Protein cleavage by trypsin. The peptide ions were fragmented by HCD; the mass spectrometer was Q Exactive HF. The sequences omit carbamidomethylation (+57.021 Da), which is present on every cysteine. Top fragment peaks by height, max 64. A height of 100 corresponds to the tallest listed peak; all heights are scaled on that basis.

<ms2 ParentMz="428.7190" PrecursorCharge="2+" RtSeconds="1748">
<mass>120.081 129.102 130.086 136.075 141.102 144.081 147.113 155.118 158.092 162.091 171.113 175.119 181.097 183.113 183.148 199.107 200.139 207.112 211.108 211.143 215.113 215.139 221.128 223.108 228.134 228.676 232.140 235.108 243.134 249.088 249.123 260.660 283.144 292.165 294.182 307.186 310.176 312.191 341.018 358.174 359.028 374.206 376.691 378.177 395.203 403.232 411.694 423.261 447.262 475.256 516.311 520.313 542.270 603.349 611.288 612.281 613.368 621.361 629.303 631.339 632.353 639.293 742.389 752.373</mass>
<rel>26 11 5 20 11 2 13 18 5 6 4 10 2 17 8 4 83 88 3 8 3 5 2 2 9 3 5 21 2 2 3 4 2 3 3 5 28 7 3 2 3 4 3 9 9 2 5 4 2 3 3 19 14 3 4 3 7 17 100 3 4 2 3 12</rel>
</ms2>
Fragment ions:
m/z 120.081: imm(F)
m/z 136.075: imm(Y)
m/z 158.092: y1-NH3+
m/z 175.119: y1+
m/z 200.139: a2+
m/z 207.112: internal-SF-CO
m/z 211.108: b2-NH3+
m/z 215.113: y2-NH3+
m/z 228.134: b2+
m/z 232.140: y2+
m/z 235.108: internal-SF
m/z 378.177: y3-NH3+
m/z 395.203: y3+
m/z 542.270: y4+
m/z 611.288: y5-H2O+
m/z 612.281: y5-NH3+
m/z 629.303: y5+
m/z 742.389: y6+
Shortlist:
- NISFYGR, probability 99%
Calculated mass: 855.4239 Da; Cleavages seen: 6 of 6; Measured neutral mass: 855.423 Da; Order taken from the database: none